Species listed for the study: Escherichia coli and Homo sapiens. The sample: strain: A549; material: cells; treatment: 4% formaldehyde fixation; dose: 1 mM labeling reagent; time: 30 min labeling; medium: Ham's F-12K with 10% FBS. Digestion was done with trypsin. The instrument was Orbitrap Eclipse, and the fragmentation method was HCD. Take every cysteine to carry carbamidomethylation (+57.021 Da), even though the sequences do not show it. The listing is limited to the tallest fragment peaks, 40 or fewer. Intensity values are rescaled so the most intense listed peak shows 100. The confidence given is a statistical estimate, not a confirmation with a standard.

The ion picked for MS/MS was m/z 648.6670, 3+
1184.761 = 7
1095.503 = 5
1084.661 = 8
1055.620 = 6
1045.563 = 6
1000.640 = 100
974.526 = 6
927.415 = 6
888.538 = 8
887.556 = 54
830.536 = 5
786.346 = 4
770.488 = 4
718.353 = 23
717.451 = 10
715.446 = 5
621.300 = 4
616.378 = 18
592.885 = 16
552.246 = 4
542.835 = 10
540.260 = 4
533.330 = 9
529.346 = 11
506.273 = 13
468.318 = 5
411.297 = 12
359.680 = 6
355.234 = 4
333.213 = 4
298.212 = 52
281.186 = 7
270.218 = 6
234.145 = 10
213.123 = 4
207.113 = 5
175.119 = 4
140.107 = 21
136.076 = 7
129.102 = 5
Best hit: YAPSGFYIASGDVSGK(+56.03)LR - weak, 40%
Neutral mass: 1942.979 Da
Peak identities:
1184.761 = 7 ?
1095.503 = 5 ?
1084.661 = 8 ?
1055.620 = 6 ?
1045.563 = 6 y10
1000.640 = 100 ?
974.526 = 6 y9
927.415 = 6 ?
888.538 = 8 ?
887.556 = 54 ?
830.536 = 5 ?
786.346 = 4 b7
770.488 = 4 ?
718.353 = 23 ?
717.451 = 10 ?
715.446 = 5 y6
621.300 = 4 ?
616.378 = 18 y5
592.885 = 16 ?
552.246 = 4 ?
542.835 = 10 ?
540.260 = 4 ?
533.330 = 9 ?
529.346 = 11 y4
506.273 = 13 ?
468.318 = 5 ?
411.297 = 12 ?
359.680 = 6 ?
355.234 = 4 ?
333.213 = 4 ?
298.212 = 52 ?
281.186 = 7 ?
270.218 = 6 ?
234.145 = 10 ?
213.123 = 4 ?
207.113 = 5 a2
175.119 = 4 y1
140.107 = 21 ?
136.076 = 7 imm(Y)
129.102 = 5 ?